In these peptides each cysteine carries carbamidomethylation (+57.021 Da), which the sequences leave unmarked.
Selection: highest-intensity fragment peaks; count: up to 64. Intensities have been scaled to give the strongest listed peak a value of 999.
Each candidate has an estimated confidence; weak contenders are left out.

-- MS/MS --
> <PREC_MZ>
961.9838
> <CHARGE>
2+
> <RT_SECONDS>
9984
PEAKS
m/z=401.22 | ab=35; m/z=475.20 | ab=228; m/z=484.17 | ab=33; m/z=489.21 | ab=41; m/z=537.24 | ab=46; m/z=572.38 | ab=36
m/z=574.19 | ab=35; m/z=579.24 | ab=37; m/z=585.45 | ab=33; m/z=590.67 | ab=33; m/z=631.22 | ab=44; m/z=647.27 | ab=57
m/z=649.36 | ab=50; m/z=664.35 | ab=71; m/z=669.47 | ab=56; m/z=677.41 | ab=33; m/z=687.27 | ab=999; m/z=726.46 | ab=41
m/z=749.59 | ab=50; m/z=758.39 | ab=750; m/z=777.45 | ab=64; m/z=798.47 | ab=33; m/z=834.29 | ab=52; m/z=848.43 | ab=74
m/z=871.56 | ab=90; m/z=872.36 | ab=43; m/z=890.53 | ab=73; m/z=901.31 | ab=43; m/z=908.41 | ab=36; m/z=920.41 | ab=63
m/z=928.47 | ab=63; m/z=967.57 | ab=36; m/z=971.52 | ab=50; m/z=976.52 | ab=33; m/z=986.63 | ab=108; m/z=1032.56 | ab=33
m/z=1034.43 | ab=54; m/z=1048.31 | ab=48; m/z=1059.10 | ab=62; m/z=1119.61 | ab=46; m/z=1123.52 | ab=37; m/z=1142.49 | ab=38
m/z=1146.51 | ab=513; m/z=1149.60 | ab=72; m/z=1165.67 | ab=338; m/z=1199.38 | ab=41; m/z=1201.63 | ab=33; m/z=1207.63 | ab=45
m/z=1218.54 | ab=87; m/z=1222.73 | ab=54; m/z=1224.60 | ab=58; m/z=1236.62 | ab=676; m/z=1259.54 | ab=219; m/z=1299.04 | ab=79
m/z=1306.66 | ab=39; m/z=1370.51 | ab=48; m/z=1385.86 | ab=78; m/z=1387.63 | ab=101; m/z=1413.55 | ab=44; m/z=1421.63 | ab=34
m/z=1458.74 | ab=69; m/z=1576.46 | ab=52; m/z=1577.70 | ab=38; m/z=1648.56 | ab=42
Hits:
  GFLFAQLCDIAPDGAATR | 99%
PTMs: only the fixed ones; Elemental formula: C85H131N23O26S; Calculated mass: 1921.9356 Da; Explained intensity: 69%; Order taken from the database: G1-F4, P12-D13, G14-R18
Ion assignments:
| m/z | ion |
|---|---|
| 687.27 | y7 |
| 758.39 | y8 |
| 1236.62 | b11 |
| 1146.51 | y11 |
| 1165.67 | b10 |
| 475.20 | y5 |
| 1259.54 | y12 |
| 986.63 | y10 |
| 1387.63 | y13 |
| 871.56 | y9 |
| 1218.54 | b11-18 |
| 664.35 | b6 |
| 1458.74 | y14 |
| 777.45 | b7 |
| 920.41 | b8-17 |
| 647.27 | b6-17 |
| 1034.43 | b9-18 |
| 572.38 | y6-18 |
| 401.22 | y4-17 |

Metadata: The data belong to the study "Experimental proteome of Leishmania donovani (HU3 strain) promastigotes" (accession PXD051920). The biological source of the sample is Leishmania donovani. The sample: strain: HU3; material: promastigote cells; time: mid-logarithmic growth phase; medium: RPMI with 10% fetal bovine serum and hemin. Peptides were generated by digestion with trypsin. Mass spectrometer: LTQ Orbitrap Velos. The fragment scans are low resolution (about ±0.5 m/z).